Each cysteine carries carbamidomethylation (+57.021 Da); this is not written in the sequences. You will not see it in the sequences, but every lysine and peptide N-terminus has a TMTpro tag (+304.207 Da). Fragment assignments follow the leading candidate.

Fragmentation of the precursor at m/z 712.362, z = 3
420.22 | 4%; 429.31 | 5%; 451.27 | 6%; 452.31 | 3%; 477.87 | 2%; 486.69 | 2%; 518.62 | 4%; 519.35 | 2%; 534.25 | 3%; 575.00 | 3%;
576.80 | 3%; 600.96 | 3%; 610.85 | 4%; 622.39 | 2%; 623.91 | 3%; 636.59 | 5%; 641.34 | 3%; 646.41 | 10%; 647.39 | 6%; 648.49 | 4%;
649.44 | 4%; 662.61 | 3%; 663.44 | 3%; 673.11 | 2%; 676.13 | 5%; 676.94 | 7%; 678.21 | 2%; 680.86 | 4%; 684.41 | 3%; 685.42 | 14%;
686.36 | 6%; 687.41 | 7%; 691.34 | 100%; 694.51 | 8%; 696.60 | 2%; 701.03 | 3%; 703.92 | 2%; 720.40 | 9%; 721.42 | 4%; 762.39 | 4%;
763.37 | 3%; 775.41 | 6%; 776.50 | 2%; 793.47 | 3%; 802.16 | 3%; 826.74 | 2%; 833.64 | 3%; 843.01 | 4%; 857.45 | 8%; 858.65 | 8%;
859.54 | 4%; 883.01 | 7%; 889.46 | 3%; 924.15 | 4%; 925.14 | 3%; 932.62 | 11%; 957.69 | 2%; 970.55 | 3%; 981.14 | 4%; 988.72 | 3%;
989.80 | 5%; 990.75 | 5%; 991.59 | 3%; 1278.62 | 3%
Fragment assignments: 720.40: y6, 857.45: y7, 970.55: y8, 623.91: y10²⁺, 680.86: y11²⁺, 420.22: b1, 534.25: b3, 775.41: b5, 889.46: b6, 1278.62: b9, 646.41: y5-NH3, 721.42: y6+i, 776.50: b5+i
Assignment: DGGLQNM[+15.9949]ELHGMIMLR
Estimated probability: 99%
Other possibilities: none
Modifications: oxidation on M7; Chemical formula: C83[13C]7H152N24[15N]2O27S3; Calculated mass: 2134.0658 Da; Intensity explained: 16%; Bonds covered: 7 of 15; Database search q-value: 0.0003; From protein: Coatomer subunit delta (ARCN1, P48444); Residues: 289-304; Protein's organism: Homo sapiens; Stretches of unproven order: L4-Q5, M7-E8, G11-R16

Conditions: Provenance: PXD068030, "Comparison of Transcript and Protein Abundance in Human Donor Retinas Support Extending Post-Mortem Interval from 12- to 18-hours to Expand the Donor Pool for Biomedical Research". The sample was obtained from Homo sapiens. The proteins had been digested by trypsin. Run on Orbitrap Eclipse, fragmented with CID. The fragment scans are low resolution (about ±0.5 m/z).